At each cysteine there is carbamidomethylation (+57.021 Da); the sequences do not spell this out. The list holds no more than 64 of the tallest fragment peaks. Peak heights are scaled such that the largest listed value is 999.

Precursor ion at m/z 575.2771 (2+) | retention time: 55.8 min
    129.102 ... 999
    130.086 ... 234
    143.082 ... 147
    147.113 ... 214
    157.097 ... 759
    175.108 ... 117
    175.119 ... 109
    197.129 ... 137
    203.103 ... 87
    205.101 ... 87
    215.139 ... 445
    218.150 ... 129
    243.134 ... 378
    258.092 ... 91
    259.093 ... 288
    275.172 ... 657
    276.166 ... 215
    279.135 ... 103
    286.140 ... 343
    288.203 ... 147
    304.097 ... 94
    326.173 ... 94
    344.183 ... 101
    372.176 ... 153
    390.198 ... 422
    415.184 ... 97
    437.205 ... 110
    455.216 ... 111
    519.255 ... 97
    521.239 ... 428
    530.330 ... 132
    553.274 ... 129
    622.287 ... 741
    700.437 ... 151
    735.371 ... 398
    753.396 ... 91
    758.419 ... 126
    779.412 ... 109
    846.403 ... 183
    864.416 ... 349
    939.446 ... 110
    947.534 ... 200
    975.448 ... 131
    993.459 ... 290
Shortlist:
1. [Carbamyl]-LEELTMDGAK, 99%
Mass error: +1.1 ppm
Backbone bonds with an ion: 9 of 9
Protein: Nucleolar protein 56 (NOP56, O00567)
Position in protein: 231-240
Species: Homo sapiens
Measured neutral mass: 1148.540 Da
Matched peaks: {"147.113": "y1 +K", "218.150": "y2 +A", "275.172": "y3 +G", "390.198": "y4 +D", "521.239": "y5 +M", "622.287": "y6 +T", "735.371": "y7 +L", "864.416": "y8 +E", "993.459": "y9 +E", "157.097": "b1 +[Carbamyl]-L", "286.140": "b2 +E", "415.184": "b3 +E", "130.086": "y1-NH3", "846.403": "y8-H2O", "975.448": "y9-H2O", "129.102": "a1", "197.129": "int(LT-H2O)", "215.139": "int(LT)", "243.134": "int(EL)", "259.093": "int(EE)", "304.097": "int(MDG)", "326.173": "int(ELT-H2O)", "344.183": "int(ELT)", "372.176": "int(EEL)"}

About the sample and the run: Sample: Homo sapiens. Proteolysis: trypsin. Fragmentation type: HCD.